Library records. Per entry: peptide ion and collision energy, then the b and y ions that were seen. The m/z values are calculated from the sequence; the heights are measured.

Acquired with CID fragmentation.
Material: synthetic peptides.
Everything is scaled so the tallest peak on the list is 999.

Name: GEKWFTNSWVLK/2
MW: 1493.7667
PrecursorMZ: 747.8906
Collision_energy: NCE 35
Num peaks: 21
260.197 60 y2
315.166 60 b3
359.265 40 y3
501.246 340 b4
545.345 70 y4
590.811 20 y9^2
618.296 20 b10^2
632.377 90 y5
648.314 180 b5
654.859 589 y10^2
674.838 20 b11^2
719.380 60 y11^2
847.467 440 y7
863.405 30 b7
950.437 30 b8
994.536 999 y8
1136.516 40 b9
1180.615 819 y9
1235.584 140 b10
1308.710 20 y10
1348.668 120 b11

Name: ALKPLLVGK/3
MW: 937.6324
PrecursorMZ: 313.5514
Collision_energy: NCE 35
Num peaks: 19
147.113 150 y1
152.105 130 y3^2
157.115 190 b3^2
185.128 240 b2
204.134 230 y2
208.647 140 y4^2
262.184 120 b5^2
265.189 10 y5^2
303.203 979 y3
313.715 20 y6^2
318.726 100 b6^2
368.260 140 b7^2
377.763 999 y7^2
396.771 20 b8^2
416.287 220 y4
434.305 280 y8^2
523.360 380 b5
626.424 20 y6
636.444 90 b6

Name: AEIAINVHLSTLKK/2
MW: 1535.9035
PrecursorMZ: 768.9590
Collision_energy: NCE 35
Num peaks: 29
275.208 69 y2
314.171 241 b3
385.208 327 b4
388.292 17 y3
413.761 34 y7^2
489.340 121 y4
498.292 103 b5
520.317 86 y9^2
524.793 34 b10^2
575.317 34 b11^2
576.372 465 y5
612.335 448 b6
668.919 810 y12^2
689.456 293 y6
695.906 69 b13^2
711.404 241 b7
733.440 103 y13^2
826.515 723 y7
848.462 258 b8
925.583 362 y8
961.547 327 b9
1039.626 999 y9
1048.579 138 b10
1149.626 69 b11
1152.710 465 y10
1223.747 258 y11
1262.710 258 b12
1336.831 52 y12
1390.805 121 b13

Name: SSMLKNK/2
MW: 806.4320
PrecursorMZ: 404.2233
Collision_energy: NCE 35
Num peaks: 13
147.113 290 y1
175.071 310 b2
261.156 320 y2
306.112 180 b3
317.191 999 y5^2
360.707 729 y6^2
389.251 500 y3
419.196 120 b4
502.335 909 y4
547.291 50 b5
633.375 999 y5
661.334 170 b6
720.407 70 y6